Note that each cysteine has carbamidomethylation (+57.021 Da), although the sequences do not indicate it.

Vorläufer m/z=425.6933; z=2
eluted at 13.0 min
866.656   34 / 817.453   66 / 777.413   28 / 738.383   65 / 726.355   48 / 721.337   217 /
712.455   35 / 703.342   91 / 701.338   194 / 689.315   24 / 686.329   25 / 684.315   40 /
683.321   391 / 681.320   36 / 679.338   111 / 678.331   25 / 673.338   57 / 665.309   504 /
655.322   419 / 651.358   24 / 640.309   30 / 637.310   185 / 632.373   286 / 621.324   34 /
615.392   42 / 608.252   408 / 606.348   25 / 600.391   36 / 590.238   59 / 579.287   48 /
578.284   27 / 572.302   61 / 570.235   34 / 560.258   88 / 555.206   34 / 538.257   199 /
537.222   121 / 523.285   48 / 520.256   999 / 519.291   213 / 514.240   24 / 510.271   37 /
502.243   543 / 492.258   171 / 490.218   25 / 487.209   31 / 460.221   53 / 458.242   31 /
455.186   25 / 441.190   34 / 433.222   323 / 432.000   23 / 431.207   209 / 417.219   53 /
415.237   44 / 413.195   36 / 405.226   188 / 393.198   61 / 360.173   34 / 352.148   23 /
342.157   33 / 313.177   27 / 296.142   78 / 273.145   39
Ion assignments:
b5-H2O+	520.256
y5+	608.252
b6-H2O+	683.321
b4-H2O+	433.222
y6+	721.337
b5+	538.257
b6+	701.338
y4+	537.222
y5-H2O+	590.238
a6+	673.338
a5+	510.271
b6-H2O++	342.157
Sequence: ELAHSYM, probability 98%
Monoisotopic mass: 849.3691 Da | Mass error: +3.5 ppm | Bond coverage: 5 of 6 | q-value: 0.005 | Precursor neutral mass: 849.372 Da | Termini: one end was not made by the enzyme | Order not shown by the fragments: H4-S5

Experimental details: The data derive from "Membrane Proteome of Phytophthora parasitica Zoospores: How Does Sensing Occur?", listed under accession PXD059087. The sample was prepared from Phytophthora nicotianae. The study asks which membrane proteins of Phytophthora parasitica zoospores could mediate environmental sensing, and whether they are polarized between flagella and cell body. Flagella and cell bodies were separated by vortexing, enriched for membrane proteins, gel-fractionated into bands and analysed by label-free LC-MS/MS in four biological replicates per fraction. The proteins underwent trypsin digestion. The spectra were recorded on timsTOF Pro.